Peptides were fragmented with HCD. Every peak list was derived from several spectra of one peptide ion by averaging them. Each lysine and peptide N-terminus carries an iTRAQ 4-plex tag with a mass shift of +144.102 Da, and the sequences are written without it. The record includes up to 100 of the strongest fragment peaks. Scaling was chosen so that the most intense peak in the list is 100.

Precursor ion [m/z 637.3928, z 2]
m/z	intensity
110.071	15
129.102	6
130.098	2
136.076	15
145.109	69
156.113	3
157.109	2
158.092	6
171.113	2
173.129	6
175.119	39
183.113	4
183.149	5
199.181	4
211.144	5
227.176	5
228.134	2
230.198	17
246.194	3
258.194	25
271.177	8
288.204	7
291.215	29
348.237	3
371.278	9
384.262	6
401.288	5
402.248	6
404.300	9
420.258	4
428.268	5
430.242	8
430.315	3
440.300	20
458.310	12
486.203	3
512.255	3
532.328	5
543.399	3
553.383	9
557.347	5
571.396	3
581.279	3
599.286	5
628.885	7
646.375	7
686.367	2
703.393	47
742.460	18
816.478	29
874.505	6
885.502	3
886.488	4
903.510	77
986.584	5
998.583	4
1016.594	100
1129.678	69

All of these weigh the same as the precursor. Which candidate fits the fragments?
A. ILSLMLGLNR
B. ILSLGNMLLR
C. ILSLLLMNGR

Chosen: B (ILSLGNMLLR).

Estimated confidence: 99%
Identified fragments: 175.119 is y1 | 288.204 is y2 | 401.288 is y3 | 532.328 is y4 | 646.375 is y5 | 703.393 is y6 | 816.478 is y7 | 903.510 is y8 | 1016.594 is y9 | 258.194 is b1 | 371.278 is b2 | 458.310 is b3 | 571.396 is b4 | 742.460 is b6 | 986.584 is b8 | 157.109 is y1-H2O | 158.092 is y1-NH3 | 271.177 is y2-NH3 | 384.262 is y3-NH3 | 686.367 is y6-NH3 | 885.502 is y8-H2O | 886.488 is y8-NH3 | 998.583 is y9-H2O | 440.300 is b3-H2O | 553.383 is b4-H2O | 230.198 is a1 | 430.315 is a3 | 543.399 is a4 | 628.885 is precursor-NH3^2 | 171.113 is LG internal | 199.181 is LL-CO internal | 227.176 is LL internal | 145.109 is whole tag